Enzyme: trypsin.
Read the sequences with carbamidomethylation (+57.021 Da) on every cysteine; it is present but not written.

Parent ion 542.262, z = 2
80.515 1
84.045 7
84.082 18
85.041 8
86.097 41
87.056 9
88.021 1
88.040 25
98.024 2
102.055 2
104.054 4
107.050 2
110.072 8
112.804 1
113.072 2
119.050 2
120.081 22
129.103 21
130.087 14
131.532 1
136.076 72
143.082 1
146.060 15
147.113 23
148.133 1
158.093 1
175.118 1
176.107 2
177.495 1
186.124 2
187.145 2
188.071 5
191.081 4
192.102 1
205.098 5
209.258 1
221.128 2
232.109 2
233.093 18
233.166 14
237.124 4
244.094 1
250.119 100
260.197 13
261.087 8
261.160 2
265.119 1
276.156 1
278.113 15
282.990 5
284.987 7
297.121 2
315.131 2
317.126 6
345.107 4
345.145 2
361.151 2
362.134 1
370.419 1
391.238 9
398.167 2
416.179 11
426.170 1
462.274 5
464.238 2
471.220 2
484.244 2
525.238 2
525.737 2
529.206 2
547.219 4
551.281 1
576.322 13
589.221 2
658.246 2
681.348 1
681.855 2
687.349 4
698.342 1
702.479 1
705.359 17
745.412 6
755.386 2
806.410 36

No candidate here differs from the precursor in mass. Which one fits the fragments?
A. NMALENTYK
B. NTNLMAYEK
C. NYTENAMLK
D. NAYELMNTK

The peptide is NYTENAMLK (C).

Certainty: firm
Fragment matches:
  250.119 a2
  136.076 Y immonium
  86.097 L/I immonium
  806.410 y7
  147.113 y1
  129.103 y1-H2O
  84.082 K-NH3 immonium
  705.359 y6
  278.113 b2
  130.087 y1-NH3
  260.197 y2
  576.322 y5
  416.179 internal TENA
  87.056 a1
  391.238 y3
  261.087 b2-NH3
  84.045 E-H2O immonium
  317.126 internal NAM
  462.274 y4
  237.124 internal YT-CO
  104.054 M immonium
  687.349 y6-H2O
  315.131 internal ENA
  297.121 internal ENA-H2O
  102.055 E immonium
  361.151 b3-H2O
  362.134 b3-NH3
  265.119 internal YT
  244.094 internal EN